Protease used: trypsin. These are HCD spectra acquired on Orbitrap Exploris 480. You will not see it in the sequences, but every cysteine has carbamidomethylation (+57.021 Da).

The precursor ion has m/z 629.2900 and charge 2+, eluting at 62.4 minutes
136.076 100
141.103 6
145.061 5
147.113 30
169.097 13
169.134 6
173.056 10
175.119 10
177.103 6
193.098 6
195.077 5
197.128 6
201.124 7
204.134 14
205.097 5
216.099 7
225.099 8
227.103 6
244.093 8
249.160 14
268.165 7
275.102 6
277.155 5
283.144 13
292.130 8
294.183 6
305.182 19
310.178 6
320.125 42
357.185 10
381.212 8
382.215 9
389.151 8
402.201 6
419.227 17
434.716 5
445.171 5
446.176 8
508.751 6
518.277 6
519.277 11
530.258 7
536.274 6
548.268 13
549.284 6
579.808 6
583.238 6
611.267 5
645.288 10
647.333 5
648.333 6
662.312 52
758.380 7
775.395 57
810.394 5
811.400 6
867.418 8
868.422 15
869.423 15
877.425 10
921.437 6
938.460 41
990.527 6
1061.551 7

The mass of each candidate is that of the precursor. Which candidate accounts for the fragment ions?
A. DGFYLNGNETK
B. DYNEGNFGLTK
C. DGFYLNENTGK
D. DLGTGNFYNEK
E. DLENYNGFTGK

Answer: C, DGFYLNENTGK. Matched b and y ions: 7 for A, 1 for B, 10 for C, 1 for D and 3 for E.

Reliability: 0.99
Identified fragments:
mz,ion
136.076,immonium Y
145.061,a2
147.113,y1
173.056,b2
177.103,internal GF-CO
204.134,y2
205.097,internal GF
216.099,internal NT
244.093,internal NE
249.160,internal YL-CO
277.155,internal YL
292.130,a3
305.182,y3
320.125,b3
402.201,y4-NH3
419.227,y4
530.258,y5-H2O
548.268,y5
645.288,y6-NH3
662.312,y6
775.395,y7
921.437,y8-NH3
938.460,y8